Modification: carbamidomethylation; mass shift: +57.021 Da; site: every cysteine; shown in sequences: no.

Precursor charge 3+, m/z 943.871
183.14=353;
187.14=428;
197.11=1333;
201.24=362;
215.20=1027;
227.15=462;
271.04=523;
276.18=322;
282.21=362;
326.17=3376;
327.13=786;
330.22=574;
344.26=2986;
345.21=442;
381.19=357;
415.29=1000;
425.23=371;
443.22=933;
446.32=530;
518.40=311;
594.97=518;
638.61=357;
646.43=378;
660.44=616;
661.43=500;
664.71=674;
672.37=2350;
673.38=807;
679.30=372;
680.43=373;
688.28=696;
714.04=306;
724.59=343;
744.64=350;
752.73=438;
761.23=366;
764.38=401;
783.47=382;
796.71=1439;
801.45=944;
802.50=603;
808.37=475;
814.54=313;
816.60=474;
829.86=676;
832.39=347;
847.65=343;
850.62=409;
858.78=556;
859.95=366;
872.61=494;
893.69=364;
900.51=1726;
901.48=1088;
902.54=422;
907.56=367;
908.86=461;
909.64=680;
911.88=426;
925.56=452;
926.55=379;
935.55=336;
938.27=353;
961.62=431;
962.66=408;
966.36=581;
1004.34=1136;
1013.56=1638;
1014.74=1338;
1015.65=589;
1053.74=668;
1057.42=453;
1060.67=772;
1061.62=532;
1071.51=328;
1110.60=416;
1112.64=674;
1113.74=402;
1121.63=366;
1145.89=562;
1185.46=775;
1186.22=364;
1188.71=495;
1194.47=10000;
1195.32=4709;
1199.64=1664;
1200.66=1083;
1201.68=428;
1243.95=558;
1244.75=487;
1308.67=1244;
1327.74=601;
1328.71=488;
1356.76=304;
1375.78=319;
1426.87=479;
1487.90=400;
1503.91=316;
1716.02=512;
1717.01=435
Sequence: LTEVPALVHKDTVVKSVIVEPEGIEK
ID confidence: 99%
Modified residues: none | Chemical formula: C128H217N31O40 | Theoretical neutral mass: 2828.5899 Da | Measured neutral mass: 2828.591 Da | Order taken from the database: L1-T2, A6-L7, K10-V13, P21-E22, G23-I24, E25-K26
Ions assigned:
y22^2: 1194.47
b3-H2O: 326.17
b3: 344.26
y6: 672.37
y8: 900.51
y11: 1199.64
y9: 1013.56
y22^3: 796.71
y9 iso1: 1014.74
b2-H2O: 197.11
y24^2: 1308.67
y18^2: 1004.34
y8 iso1: 901.48
y11 iso1: 1200.66
b2: 215.20
a4: 415.29
y7: 801.45
b4: 443.22
y6 iso1: 673.38
y10: 1112.64
y19^2: 1053.74
y7 iso1: 802.50
y12: 1327.74
y21^2: 1145.89
y23^2: 1243.95
y4: 446.32
y12 iso1: 1328.71
y13: 1426.87
a2: 187.14
y10 iso1: 1113.74
y7-H2O: 783.47
b4-H2O: 425.23
b7: 724.59
y17^2: 935.55
y2: 276.18
y13^2: 714.04

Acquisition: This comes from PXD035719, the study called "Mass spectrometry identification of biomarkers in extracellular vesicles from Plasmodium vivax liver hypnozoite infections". Recorded for this sample: material: plasma extracellular vesicles. For digestion, trypsin was used. Fragmentation: HCD; instrument: Orbitrap Fusion Lumos. Expect fragment mass errors of up to 0.5 m/z.